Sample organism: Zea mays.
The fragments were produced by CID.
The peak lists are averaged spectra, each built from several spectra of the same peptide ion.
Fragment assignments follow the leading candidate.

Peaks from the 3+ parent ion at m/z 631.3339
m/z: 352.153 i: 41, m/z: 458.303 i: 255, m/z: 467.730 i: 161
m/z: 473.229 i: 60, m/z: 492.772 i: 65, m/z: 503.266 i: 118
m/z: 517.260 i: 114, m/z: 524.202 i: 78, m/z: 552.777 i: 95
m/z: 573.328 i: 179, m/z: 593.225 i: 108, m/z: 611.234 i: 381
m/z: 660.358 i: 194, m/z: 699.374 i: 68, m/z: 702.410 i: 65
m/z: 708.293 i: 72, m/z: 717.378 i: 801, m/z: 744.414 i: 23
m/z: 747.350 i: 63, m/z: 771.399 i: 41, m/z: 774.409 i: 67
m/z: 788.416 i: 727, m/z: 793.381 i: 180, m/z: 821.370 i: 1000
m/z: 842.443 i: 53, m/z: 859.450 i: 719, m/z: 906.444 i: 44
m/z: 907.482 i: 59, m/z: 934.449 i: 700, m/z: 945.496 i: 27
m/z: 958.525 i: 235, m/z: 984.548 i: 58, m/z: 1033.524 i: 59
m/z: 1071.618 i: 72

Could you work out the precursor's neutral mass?
Neutral mass: 1890.980 Da; formula: (m/z − 1.00728) × 3.

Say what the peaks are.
[(458.303, "y4"), (573.328, "y5 +N[Deamidated]"), (660.358, "y6 +S"), (717.378, "y7 +G"), (788.416, "y8 +A"), (859.450, "y9 +A"), (958.525, "y10 +V"), (352.153, "b3 +DHV"), (524.202, "b5 +DG"), (611.234, "b6 +S"), (708.293, "b7 +P"), (821.370, "b8 +L"), (934.449, "b9 +L"), (467.730, "b9^2"), (1033.524, "b10 +V"), (517.260, "b10^2"), (552.777, "b11^2 +A"), (699.374, "y7-18"), (771.399, "y8-17"), (593.225, "b6-18"), (793.381, "a8"), (906.444, "a9")]

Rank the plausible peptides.
DHVDGSPLLVAAGSN[Deamidated]GIIR
Assignment confidence: secure

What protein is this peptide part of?
Polycomb group protein FIE2 (FIE2, Q8VZY6), residues 98 to 116.

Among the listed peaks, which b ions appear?
b3, b5, b6, b7, b8, b9, b10 and b11.

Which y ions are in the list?
y4, y5, y6, y7, y8, y9 and y10.